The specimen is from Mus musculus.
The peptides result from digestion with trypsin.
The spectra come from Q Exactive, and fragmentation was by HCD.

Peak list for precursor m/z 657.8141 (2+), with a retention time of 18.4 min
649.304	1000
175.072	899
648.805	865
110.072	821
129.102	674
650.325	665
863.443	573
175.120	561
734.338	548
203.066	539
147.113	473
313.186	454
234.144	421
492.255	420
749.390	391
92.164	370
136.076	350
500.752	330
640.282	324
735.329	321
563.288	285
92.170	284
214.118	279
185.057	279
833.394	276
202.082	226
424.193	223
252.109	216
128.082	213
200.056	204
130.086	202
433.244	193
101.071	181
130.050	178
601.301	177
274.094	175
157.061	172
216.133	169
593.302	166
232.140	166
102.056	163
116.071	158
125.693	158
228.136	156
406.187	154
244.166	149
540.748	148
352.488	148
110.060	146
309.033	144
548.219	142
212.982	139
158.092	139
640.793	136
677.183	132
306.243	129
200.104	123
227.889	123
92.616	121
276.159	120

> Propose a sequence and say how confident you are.
EANHNVSAPYGR
Estimated confidence: firm
Close rivals: none found

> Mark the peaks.
102.056: a1, 110.072: imm. H, 136.076: imm. Y, 158.092: y1-17, 175.120: y1, 232.140: y2, 492.255: y4, 500.752: y9^2, 548.219: b5-18, 563.288: y5, 593.302: y11^2, 648.805: precursor-18^2, 649.304: precursor-17^2, 650.325: y6, 749.390: y7, 863.443: y8

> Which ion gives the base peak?
That peak, m/z 649.304, is precursor-17^2: the whole peptide after loss of ammonia.

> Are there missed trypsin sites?
Missed cleavages: none.